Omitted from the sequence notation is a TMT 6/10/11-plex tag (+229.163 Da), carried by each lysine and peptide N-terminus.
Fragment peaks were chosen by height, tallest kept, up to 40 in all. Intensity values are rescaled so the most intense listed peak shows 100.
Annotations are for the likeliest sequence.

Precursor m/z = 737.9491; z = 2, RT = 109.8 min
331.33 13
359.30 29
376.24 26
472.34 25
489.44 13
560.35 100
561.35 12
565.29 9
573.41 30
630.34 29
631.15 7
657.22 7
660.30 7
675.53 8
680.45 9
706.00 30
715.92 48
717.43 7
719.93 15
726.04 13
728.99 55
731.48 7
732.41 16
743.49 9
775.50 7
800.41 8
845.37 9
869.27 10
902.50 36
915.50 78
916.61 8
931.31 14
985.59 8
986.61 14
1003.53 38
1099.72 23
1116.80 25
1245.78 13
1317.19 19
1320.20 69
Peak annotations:
* 331.33 = a1
* 359.30 = b1
* 376.24 = y1
* 472.34 = b2
* 489.44 = y2
* 560.35 = y3
* 561.35 = y3 iso1
* 573.41 = b3
* 630.34 = b4
* 631.15 = b4 iso1
* 675.53 = y4
* 728.99 = precursor-H2O 2+
* 732.41 = y5
* 743.49 = b5
* 800.41 = b6
* 845.37 = y6
* 902.50 = y7
* 915.50 = b7
* 916.61 = b7 iso1
* 985.59 = y8-H2O
* 986.61 = b8
* 1003.53 = y8
* 1099.72 = b9
* 1116.80 = y9
Sequence: ELTGLGN(+0.98)ALK
Confidence in the match: 0.99
Could also be: none in contention
Mods: deamidation on N7 | Precursor error: +1.9 ppm | Matched intensity: 69% | Backbone bonds with an ion: 9 of 9 | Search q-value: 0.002 | Precursor neutral mass: 1473.884 Da | Residues the ladder does not order: none

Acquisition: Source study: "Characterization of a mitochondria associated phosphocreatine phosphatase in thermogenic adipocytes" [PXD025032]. Sample species: Mus musculus. Protease used: trypsin. The peptide ions were fragmented by CID; the mass spectrometer was Orbitrap Fusion Lumos. Fragment tolerance: 0.5 m/z.